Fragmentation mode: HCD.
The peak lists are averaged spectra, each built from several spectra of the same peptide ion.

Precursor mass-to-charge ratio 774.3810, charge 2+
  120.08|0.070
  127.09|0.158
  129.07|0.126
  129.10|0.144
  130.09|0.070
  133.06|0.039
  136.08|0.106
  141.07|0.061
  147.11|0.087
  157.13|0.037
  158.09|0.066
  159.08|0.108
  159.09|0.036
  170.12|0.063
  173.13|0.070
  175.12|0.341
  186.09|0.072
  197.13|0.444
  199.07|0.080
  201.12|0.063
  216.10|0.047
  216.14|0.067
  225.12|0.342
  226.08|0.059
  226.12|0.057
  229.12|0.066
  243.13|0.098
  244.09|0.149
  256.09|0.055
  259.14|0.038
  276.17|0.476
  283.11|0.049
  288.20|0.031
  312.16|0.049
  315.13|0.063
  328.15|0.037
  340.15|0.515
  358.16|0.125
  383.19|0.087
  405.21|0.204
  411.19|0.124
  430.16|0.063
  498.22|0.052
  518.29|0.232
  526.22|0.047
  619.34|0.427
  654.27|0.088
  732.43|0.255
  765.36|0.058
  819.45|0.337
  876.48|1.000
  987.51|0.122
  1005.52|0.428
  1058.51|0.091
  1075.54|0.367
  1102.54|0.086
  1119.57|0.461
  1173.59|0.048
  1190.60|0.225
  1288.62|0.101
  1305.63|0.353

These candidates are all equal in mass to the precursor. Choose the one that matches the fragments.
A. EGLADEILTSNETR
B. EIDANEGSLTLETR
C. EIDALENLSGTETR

Answer: B
The matched b and y ions number 3 for A, 13 for B and 8 for C.

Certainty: high
Fragment annotation:
ion	m/z
y1-NH3+	158.09
internal SL-CO	173.13
y1+	175.12
internal AN	186.09
internal SL	201.12
internal NE-CO	216.10
b2-H2O+	225.12
internal NE-H2O	226.08
internal ID	229.12
b2+	243.13
internal NE	244.09
y2-NH3+	259.14
y2+	276.17
internal ANE	315.13
b3-H2O+	340.15
b3+	358.16
y3+	405.21
b4-H2O+	411.19
internal DANE	430.16
y4+	518.29
b5-NH3+	526.22
y5+	619.34
b6-H2O+	654.27
y6+	732.43
y8+	876.48
y9-H2O+	987.51
y9+	1005.52
y10-NH3+	1102.54
y10+	1119.57
y11+	1190.60
y12+	1305.63